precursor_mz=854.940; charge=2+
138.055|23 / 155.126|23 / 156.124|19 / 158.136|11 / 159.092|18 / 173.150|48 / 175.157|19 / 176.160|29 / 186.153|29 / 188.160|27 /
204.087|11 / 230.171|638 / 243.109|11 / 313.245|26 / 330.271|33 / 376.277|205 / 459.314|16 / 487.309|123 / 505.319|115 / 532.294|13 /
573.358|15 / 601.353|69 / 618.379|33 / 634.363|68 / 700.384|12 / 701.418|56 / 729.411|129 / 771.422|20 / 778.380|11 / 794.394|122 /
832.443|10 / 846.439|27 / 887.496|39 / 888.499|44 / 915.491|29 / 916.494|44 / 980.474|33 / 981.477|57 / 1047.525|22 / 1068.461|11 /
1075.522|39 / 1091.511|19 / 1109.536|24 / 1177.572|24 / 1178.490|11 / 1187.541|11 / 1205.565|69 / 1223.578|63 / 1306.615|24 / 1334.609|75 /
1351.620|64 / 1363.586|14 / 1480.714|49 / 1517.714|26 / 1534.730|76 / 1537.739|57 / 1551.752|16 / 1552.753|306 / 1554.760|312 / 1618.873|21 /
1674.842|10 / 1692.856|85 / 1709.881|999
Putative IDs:
* K(+229.16)ENQWC(+57.02)EEK(+229.16) - strong, 90%
* (+229.16)-KENQWC(+57.02)EEK(+229.16) - very weak, 5%
PTMs: a TMT 6/10/11-plex tag on K1, carbamidomethylation on C6 and a TMT 6/10/11-plex tag on K9 | Molecular formula: C68[13C]8H119N17[15N]2O23S | Cleavages seen: 8 of 8 | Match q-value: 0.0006 | Order not shown by the fragments: none
Fragment ions for the first candidate: [(159.092, "immonium W"), (230.171, "intact tag"), (330.271, "a1"), (376.277, "y1"), (459.314, "a2"), (487.309, "b2"), (505.319, "y2"), (573.358, "a3"), (601.353, "b3"), (634.363, "y3"), (701.418, "a4"), (729.411, "b4"), (794.394, "y4"), (887.496, "a5"), (888.499, "a5 iso1"), (915.491, "b5"), (980.474, "y5"), (1047.525, "a6"), (1075.522, "b6"), (1091.511, "y6-NH3"), (1187.541, "b7-NH3"), (1351.620, "y8")]

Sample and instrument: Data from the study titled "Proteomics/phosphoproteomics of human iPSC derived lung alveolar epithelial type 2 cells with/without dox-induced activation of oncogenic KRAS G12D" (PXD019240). Sample organism: Homo sapiens. Conditions of this sample: strain: iPSC line with NKX2-1 GFP and SFTPC tdTomato reporters; material: iPSC-derived alveolar epithelial type 2 cells; genotype: doxycycline-inducible KRAS G12D in AAVS1; extract: whole proteome; tmt mix: doxycycline vs vehicle. Protease: trypsin. Measurements were performed with Q Exactive HF-X as the instrument. The software merged each recognised isotope cluster into one peak at charge 1.